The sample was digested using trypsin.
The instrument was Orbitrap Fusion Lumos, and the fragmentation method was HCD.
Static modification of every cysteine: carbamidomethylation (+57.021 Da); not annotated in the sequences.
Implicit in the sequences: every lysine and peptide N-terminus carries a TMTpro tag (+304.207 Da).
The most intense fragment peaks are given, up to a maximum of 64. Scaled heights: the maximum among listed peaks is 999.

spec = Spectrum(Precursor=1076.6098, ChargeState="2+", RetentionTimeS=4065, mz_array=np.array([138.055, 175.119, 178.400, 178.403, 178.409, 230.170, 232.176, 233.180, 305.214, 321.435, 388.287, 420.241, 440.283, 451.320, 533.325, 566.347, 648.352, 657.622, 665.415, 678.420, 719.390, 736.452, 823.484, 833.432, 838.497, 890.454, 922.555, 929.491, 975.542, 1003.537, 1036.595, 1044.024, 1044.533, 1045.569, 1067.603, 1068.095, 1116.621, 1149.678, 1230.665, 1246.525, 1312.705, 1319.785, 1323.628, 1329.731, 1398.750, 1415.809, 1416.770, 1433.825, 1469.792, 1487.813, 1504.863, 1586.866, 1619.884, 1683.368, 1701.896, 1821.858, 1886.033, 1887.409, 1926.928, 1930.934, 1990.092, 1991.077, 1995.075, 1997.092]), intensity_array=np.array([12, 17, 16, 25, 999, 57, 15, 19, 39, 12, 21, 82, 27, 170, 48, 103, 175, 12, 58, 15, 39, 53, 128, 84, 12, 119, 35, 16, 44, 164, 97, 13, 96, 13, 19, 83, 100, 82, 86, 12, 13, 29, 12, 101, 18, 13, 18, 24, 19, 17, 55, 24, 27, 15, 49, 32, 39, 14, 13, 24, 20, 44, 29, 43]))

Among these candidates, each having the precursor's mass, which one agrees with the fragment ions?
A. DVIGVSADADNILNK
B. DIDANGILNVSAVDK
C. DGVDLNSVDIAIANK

The answer is B. Looking at matched b and y ions, we get 3 for A, 26 for B and 4 for C.

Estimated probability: 99%
Peak labels:
648.352 → b3
451.320 → y1
1003.537 → b7
823.484 → y5
890.454 → b6
566.347 → y2
1329.731 → b10
1116.621 → b8
1036.595 → y7
1230.665 → b9
833.432 → b5
1068.095 → parent-NH3(2+)
420.241 → b1
1149.678 → y8
665.415 → y3
1504.863 → y12
736.452 → y4
1701.896 → b14
533.325 → b2
975.542 → a7
719.390 → b4
305.214 → intact tag
922.555 → y6
1319.785 → y10
1619.884 → y13
1586.866 → b13
1433.825 → y11
1067.603 → parent-H2O(2+)
1469.792 → b12-H2O
1398.750 → b11-H2O
1416.770 → b11
1487.813 → b12
1312.705 → b10-NH3
1415.809 → y11-H2O